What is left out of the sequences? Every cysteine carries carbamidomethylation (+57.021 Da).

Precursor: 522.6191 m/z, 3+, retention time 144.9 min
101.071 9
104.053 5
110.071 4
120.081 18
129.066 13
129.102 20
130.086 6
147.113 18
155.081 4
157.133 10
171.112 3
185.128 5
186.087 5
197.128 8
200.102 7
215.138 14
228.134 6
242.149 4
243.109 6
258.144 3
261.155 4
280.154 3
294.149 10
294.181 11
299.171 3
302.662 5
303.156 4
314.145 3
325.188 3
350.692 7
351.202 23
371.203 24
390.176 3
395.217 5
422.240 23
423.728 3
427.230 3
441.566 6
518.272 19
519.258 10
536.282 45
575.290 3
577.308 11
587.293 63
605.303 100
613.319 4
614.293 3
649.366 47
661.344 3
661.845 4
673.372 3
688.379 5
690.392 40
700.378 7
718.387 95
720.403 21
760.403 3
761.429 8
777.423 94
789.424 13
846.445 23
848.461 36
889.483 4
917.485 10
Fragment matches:
* 147.113 = y1 +K
* 294.181 = y2 +F
* 351.202 = y3 +G
* 422.240 = y4 +A
* 536.282 = y5 +N
* 649.366 = y6 +L
* 325.188 = y6^2
* 720.403 = y7 +A
* 777.423 = y8 +G
* 848.461 = y9 +A
* 371.203 = b3 +RVD
* 518.272 = b4 +F
* 605.303 = b5 +S
* 303.156 = b5^2
* 718.387 = b6 +L
* 789.424 = b7 +A
* 395.217 = b7^2
* 846.445 = b8 +G
* 423.728 = b8^2
* 917.485 = b9 +A
* 129.102 = y1-H2O
* 130.086 = y1-NH3
* 519.258 = y5-NH3
* 760.403 = y8-NH3
* 120.081 = b2-NH3^2
* 587.293 = b5-H2O
* 294.149 = b5-H2O^2
* 700.378 = b6-H2O
* 350.692 = b6-H2O^2
* 577.308 = a5
* 690.392 = a6
* 761.429 = a7
* 889.483 = a9
* 101.071 = internal-AG-CO
* 129.066 = internal-AG
* 157.133 = internal-LA-CO
* 185.128 = internal-LA
* 186.087 = internal-NA
* 200.102 = internal-AGA
* 228.134 = internal-LN
* 242.149 = internal-LAG
* 243.109 = internal-NAG
* 299.171 = internal-ALN
* 390.176 = internal-NAGF
Peptide call: RVDFSLAGALNAGFK, probability 0.99
PTMs: none | Chemical formula: C71H112N20O20 | Monoisotopic mass: 1564.8362 Da | Precursor error: -0.4 ppm | Backbone bonds with an ion: 12 of 14 | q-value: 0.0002 | Protein: Glial fibrillary acidic protein (GFAP, P14136) | Observed mass: 1564.835 Da

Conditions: Sample species: Homo sapiens. Sample details: material: brain; extract: sarkosyl-insoluble fraction; method: label-free LC-MS/MS, Q Exactive Plus. Proteins were cut into peptides with trypsin. Fragmentation mode: HCD.